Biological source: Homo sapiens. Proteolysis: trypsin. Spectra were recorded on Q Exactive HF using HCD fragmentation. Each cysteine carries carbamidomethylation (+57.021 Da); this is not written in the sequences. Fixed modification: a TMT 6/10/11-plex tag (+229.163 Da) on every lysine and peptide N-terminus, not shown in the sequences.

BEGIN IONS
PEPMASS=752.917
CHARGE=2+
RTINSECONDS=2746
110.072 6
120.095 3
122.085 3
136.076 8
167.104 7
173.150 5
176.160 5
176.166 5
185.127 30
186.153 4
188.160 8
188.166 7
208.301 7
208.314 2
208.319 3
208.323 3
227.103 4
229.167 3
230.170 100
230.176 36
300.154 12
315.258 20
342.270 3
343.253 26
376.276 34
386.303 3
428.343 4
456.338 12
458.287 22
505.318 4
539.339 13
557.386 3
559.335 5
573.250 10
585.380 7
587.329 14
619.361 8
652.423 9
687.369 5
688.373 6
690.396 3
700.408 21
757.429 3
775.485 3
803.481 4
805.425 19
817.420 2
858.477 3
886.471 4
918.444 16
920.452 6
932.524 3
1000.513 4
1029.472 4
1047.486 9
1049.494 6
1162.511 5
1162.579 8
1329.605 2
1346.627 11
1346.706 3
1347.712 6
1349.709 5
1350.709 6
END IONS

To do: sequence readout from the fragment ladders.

For precursor m/z 752.917 and charge 2+: neutral mass 1503.819 Da.

From a start of water plus a proton (19.018), the y ions read from the C-terminal end:
y1 376.276: +357.258 = K(+229.16)
y2 505.318: +129.042 = E
y3 619.361: +114.043 = N
y? 805.425: +186.064 = a gap consistent with W, or A + D, or E + G
y? 920.452: +115.027 = a gap consistent with D
y? 1049.494: +129.042 = E
y? 1162.579: +113.085 = L/I
From the final y ion to the whole peptide (MH+): 342.25 = L/I with the terminal +229.16

b series (read from the N-terminus; start 1.007, a proton):
b1 343.253: +342.246 = L/I with the terminal +229.16
b2 456.338: +113.085 = L/I
b3 585.380: +129.042 = E
b4 700.408: +115.028 = a gap consistent with D
b5 757.429: +57.021 = G
b6 886.471: +129.042 = E
b7 1000.513: +114.042 = N
From the last b ion to the whole peptide (MH+, less water): 486.30 = a gap consistent with E + K(+229.16)

Together the steps give LLE[115.028 Da]GENEK, with each open stretch written as its mass. Each L may be isoleucine.

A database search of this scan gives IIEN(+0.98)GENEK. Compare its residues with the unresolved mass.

115.028: N(+0.98), 115.027 by calculation
Whole peptide: calculated 1503.819 Da, measured 1503.819.

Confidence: very high, 99%
Ions assigned:
230.170 → intact tag
315.258 → a1+
343.253 → b1+
376.276 → y1+
428.343 → a2+
456.338 → b2+
505.318 → y2+
557.386 → a3+
585.380 → b3+
619.361 → y3+
700.408 → b4+
757.429 → b5+
805.425 → y5+
858.477 → a6+
886.471 → b6+
920.452 → y6+
1000.513 → b7+
1049.494 → y7+
1162.579 → y8+